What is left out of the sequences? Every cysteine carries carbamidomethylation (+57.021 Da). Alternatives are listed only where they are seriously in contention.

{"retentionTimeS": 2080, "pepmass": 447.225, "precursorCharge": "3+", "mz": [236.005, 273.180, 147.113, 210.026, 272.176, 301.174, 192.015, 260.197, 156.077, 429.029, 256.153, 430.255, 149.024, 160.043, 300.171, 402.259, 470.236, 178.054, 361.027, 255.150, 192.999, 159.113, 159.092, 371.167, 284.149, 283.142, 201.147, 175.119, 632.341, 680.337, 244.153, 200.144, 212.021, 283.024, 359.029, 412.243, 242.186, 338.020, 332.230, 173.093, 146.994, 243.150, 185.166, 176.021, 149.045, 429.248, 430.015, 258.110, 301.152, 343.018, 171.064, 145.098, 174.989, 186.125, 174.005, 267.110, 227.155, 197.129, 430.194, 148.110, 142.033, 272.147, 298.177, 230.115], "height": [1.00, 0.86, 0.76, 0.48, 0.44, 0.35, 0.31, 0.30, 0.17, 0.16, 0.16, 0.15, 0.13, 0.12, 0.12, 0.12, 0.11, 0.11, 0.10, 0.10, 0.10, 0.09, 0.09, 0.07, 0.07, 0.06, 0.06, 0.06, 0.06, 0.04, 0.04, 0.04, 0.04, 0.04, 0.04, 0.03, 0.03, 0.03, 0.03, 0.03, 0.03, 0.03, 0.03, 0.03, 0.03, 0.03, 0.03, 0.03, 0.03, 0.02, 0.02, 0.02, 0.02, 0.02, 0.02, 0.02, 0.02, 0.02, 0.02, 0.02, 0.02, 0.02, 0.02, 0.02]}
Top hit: ATQEINNVVSQH - 65% / something unlisted - 35%
Assignments: 145.10: a(2); 156.08: y(1); 173.09: b(2); 267.11: y(2)-NH3; 283.14: b(3)-H2O; 301.15: b(3); 371.17: y(3); 430.19: b(4); 470.24: y(4)

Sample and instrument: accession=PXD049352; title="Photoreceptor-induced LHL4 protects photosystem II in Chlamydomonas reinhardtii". The sample comes from Chlamydomonas reinhardtii. Proteolytic enzyme: trypsin. The measurements were made on Orbitrap Exploris 480.